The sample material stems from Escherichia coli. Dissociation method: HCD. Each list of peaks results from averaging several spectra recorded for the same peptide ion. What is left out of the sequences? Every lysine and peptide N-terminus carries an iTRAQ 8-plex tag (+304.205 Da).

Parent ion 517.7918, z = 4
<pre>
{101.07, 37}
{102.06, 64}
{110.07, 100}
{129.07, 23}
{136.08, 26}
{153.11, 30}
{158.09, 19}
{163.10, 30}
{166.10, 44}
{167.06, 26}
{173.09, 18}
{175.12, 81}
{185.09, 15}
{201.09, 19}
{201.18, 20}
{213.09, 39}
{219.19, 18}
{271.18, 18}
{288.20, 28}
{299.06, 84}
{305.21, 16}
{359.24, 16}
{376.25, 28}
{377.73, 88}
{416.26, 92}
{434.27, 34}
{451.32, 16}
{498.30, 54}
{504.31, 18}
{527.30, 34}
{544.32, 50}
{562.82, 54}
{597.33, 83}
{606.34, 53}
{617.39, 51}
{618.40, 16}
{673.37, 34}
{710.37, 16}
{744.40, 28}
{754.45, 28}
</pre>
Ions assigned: Imm-Q (101.07) | Imm-E (102.06) | Imm-H (110.07) | internal AG (129.07) | y1-NH3 (158.09) | internal AE-CO (173.09) | y1 (175.12) | internal AE (201.09) | y2-NH3 (271.18) | y2 (288.20) | tag ion (305.21) | y3 (359.24) | b1 (376.25) | b5++ (377.73) | y4 (416.26) | b6++ (434.27) | b7++ (498.30) | b3 (504.31) | y5-NH3 (527.30) | y5 (544.32) | b8++ (562.82) | b9-H2O++ (597.33) | b9++ (606.34) | b4 (617.39) | b4 13C (618.40) | y6 (673.37) | y7 (744.40) | b5 (754.45)
Top hit: AAGLHLQESIAEQGALR
Conf.: 99%
PTMs: only the fixed ones
Protein: Succinate dehydrogenase flavoprotein subunit (sdhA, P0AC41)
Taxon: Escherichia coli